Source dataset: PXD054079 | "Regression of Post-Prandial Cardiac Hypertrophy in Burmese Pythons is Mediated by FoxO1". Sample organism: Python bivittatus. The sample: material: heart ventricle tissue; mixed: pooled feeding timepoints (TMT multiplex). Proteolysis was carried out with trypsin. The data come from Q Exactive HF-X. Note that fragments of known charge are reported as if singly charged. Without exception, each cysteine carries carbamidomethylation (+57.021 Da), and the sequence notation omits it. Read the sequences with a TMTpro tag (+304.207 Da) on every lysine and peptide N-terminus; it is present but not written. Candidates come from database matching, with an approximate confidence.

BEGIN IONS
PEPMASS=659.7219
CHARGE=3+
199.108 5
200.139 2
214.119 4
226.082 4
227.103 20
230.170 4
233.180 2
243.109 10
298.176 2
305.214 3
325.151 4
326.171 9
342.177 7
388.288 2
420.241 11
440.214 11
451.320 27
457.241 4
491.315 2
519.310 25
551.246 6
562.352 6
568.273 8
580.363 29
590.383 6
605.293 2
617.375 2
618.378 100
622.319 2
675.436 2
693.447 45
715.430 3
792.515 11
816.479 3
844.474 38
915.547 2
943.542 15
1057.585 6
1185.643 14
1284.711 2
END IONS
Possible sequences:
1) DVVPEVNQVLEK - near certain, 99%
Modified residues: only the fixed ones
Share of listed intensity explained: 92%
Bonds covered: 11 of 11
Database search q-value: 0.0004
Protein match: Glucose-6-phosphate isomerase (GPI, A0A9F2WK37)
Precursor neutral mass: 1976.144 Da
Fragment annotation:
- 199.108: int. PE-CO
- 214.119: int. VN
- 227.103: int. PE
- 243.109: int. NQ
- 305.214: cleaved tag
- 326.171: int. VPE
- 342.177: int. VNQ
- 420.241: b1
- 440.214: int. PEVN
- 451.320: y1
- 491.315: a2
- 519.310: b2
- 562.352: y2-H2O
- 568.273: int. PEVNQ
- 580.363: y2
- 590.383: a3
- 618.378: b3
- 675.436: y3-H2O
- 693.447: y3
- 715.430: b4
- 792.515: y4
- 816.479: a5
- 844.474: b5
- 915.547: a6
- 943.542: b6
- 1057.585: b7
- 1185.643: b8
- 1284.711: b9